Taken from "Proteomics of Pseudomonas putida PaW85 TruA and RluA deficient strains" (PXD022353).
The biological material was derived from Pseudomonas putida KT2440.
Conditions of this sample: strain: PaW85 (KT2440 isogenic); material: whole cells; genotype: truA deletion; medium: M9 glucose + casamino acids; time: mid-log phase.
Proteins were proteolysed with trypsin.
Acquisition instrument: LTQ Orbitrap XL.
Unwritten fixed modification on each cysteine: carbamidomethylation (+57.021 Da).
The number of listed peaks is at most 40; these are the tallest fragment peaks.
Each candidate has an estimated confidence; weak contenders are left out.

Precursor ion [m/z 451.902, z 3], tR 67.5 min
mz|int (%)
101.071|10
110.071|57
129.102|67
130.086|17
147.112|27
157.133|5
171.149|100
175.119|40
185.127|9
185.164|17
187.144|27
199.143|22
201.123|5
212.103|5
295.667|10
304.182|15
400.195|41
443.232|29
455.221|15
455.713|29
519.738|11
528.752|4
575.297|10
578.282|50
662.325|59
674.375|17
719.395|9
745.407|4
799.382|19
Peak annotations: y1 (175.119); y6 (662.325); y7 (799.382); y7^2 (400.195); y9^2 (528.752); y10^2 (578.282); b2 (199.143); y8-H2O^2 (455.221); y8-NH3^2 (455.713); y9-H2O^2 (519.738); a2 (171.149); imm Q (101.071); imm H (110.071)
Peptide call: VVVEQHGGEFPR
Estimated confidence: 0.90
PTMs: none | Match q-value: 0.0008 | Protein's organism: Pseudomonas putida | Residues whose order the peaks leave open: E4-Q5, G7-P11